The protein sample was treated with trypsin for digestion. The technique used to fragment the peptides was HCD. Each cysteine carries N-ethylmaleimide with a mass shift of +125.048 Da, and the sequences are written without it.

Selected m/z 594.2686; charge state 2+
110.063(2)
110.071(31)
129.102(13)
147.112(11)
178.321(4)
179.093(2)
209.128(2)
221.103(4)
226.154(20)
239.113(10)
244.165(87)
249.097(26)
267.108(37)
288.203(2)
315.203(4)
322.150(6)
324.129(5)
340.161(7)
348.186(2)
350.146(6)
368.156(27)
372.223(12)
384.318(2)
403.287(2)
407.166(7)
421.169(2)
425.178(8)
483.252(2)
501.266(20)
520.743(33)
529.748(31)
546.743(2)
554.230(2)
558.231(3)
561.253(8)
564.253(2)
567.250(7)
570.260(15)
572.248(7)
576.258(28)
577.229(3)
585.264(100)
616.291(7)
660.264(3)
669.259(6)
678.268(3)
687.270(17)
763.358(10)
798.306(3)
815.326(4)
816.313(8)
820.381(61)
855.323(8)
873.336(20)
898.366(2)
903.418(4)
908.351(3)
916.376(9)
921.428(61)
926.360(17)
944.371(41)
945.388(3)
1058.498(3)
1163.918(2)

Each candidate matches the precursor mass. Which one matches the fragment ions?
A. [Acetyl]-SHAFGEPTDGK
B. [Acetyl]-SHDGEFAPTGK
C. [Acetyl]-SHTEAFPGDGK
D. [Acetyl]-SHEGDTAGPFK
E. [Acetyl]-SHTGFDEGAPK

Pick E, [Acetyl]-SHTGFDEGAPK.

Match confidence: 99%
Fragment annotation: imm. H (110.071); y1-H2O (129.102); y1 (147.112); y2-H2O (226.154); a2 (239.113); y2 (244.165); b2-H2O (249.097); b2 (267.108); y3 (315.203); a3 (340.161); b3-H2O (350.146); b3 (368.156); y4 (372.223); b4-H2O (407.166); internal TGFD (421.169); b4 (425.178); y5-H2O (483.252); y5 (501.266); y10-H2O++ (520.743); y10++ (529.748); b5-H2O (554.230); b5 (572.248); prec-H2O++ (585.264); y6 (616.291); b6-H2O (669.259); b6 (687.270); y7 (763.358); b7-H2O (798.306); b7 (816.313); y8 (820.381); b8-H2O (855.323); b8 (873.336); y9-H2O (903.418); a9 (916.376); y9 (921.428); b9-H2O (926.360); b9 (944.371); y10 (1058.498)